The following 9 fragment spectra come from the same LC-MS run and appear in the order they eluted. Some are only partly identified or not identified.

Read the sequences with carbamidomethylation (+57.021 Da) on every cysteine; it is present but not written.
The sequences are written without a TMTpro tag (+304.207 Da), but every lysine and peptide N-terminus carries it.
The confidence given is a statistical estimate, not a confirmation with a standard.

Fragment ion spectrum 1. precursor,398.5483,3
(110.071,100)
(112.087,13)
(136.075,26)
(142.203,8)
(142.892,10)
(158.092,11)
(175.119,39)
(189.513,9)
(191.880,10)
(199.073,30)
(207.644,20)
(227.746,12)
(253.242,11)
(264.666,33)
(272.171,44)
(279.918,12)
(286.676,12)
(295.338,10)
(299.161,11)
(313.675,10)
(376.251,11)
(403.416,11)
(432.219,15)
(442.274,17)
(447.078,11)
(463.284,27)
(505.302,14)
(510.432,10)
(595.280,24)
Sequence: unidentified

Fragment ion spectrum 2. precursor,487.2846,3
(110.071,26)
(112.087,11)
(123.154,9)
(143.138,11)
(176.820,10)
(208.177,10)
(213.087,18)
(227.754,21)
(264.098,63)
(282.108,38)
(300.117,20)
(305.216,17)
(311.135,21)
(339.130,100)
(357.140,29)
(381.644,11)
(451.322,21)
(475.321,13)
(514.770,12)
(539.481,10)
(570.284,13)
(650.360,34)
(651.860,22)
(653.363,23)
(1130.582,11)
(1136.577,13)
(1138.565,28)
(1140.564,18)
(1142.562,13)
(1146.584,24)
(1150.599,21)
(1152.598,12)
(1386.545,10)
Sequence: unidentified

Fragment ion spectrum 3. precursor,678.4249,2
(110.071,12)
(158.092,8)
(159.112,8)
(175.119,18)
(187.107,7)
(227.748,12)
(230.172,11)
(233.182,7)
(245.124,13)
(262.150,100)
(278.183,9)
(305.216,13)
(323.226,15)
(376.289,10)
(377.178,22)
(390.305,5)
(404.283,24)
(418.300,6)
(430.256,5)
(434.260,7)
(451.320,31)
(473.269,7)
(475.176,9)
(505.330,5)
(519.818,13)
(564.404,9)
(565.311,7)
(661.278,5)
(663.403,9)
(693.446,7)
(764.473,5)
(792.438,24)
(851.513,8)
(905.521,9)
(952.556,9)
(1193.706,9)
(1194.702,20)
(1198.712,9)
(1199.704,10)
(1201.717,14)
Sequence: VTSAEIK - 95%
PTMs: only the fixed ones
Formula: C48[13C]14H108N10[15N]4O18
Precursor mass error: +2.6 ppm
Intensity explained: 31%
Backbone bonds with an ion: 6 of 6
Species: Homo sapiens
Peak assignments:
305.22 → cleaved tag
376.29 → a1+
404.28 → b1+
451.32 → y1+
505.33 → b2+
564.40 → y2+
663.40 → b4+
693.45 → y3+
764.47 → y4+
792.44 → b5+
851.51 → y5+
905.52 → b6+
952.56 → y6+

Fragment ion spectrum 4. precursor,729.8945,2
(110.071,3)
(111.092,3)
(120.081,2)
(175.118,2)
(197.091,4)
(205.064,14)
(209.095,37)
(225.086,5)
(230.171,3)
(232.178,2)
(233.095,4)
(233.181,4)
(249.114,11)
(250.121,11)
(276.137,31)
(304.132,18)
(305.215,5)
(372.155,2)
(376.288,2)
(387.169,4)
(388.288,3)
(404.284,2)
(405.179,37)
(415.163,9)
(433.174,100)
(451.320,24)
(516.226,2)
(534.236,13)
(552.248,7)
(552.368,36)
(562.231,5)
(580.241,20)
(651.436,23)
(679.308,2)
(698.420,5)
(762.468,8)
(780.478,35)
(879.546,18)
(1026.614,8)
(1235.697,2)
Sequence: unidentified

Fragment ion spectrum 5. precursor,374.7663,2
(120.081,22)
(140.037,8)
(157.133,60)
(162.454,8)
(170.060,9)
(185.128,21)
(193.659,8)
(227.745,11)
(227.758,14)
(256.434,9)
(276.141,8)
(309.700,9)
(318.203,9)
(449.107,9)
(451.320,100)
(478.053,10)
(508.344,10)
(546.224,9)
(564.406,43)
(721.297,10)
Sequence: none found

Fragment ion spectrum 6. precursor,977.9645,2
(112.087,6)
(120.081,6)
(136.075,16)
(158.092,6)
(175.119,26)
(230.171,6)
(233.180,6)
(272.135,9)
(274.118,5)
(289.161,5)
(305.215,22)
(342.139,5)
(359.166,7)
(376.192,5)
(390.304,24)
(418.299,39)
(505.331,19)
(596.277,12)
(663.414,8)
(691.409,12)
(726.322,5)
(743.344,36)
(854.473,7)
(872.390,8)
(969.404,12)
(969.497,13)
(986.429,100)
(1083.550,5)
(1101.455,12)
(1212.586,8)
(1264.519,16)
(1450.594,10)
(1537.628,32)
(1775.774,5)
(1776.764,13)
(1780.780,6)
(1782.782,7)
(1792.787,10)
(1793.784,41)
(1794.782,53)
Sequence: no peptide assigned

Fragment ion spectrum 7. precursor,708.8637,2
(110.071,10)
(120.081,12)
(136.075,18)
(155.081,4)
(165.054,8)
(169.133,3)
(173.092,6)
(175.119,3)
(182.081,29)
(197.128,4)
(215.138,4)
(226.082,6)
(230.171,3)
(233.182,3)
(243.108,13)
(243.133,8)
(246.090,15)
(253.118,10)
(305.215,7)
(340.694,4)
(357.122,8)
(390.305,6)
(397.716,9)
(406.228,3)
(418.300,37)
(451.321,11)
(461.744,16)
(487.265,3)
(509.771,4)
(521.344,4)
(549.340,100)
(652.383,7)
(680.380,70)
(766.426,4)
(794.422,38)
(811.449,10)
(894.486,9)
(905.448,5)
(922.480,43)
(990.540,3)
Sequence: LMMNQLEAY - 98%
PTMs: only the fixed ones
Formula: C56[13C]7H102N12[15N]2O18S2
Precursor mass error: +1.1 ppm
Intensity explained: 76%
Backbone bonds with an ion: 7 of 8
Species: Homo sapiens
Peak assignments:
136.08 → Y immonium
182.08 → y1+
215.14 → int(LE-CO)
243.11 → int(NQ)
243.13 → int(LE)
246.09 → int(MN)
253.12 → y2+
305.22 → cleaved tag
390.31 → a1+
418.30 → b1+
521.34 → a2+
549.34 → b2+
652.38 → a3+
680.38 → b3+
766.43 → a4+
794.42 → b4+
894.49 → a5+
905.45 → b5-NH3+
922.48 → b5+

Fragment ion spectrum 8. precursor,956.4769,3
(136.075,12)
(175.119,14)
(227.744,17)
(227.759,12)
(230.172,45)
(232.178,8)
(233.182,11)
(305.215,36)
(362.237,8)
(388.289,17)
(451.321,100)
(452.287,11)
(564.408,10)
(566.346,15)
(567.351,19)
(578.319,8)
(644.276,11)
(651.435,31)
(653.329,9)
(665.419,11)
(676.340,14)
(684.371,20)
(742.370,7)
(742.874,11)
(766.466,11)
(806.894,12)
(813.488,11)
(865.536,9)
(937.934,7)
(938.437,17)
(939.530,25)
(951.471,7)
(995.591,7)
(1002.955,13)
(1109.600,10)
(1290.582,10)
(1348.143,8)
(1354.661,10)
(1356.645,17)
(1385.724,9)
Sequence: no confident match

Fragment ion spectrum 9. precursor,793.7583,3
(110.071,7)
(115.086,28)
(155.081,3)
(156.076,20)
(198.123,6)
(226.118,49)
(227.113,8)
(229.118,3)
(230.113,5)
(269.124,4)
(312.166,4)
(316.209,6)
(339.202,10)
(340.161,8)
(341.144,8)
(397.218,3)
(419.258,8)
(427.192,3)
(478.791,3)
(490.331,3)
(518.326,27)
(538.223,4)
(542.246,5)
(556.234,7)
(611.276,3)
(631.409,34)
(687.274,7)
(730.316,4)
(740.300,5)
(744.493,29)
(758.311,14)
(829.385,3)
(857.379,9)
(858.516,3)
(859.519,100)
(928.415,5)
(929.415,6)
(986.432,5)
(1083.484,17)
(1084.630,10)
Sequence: no peptide assigned

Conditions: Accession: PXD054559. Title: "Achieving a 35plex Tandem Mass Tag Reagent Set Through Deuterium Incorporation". Sample: Homo sapiens. The study extends TMTpro isobaric tagging to a 35-plex set by adding deuterium-containing reporter variants, normalising non-deuterated and deuterated channels as separate sub-plexes joined by a bridge channel. The approach was applied to compare protein expression between human cell lines and to a cysteine chemoproteomics experiment for compounds binding Pin1 cysteine-113. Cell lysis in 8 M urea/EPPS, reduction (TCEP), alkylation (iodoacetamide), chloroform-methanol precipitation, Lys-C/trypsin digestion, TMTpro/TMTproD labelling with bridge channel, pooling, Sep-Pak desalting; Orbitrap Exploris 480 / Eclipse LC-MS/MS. Recorded for this sample: material: cells. Protein digestion was performed with trypsin. Fragmentation type: HCD.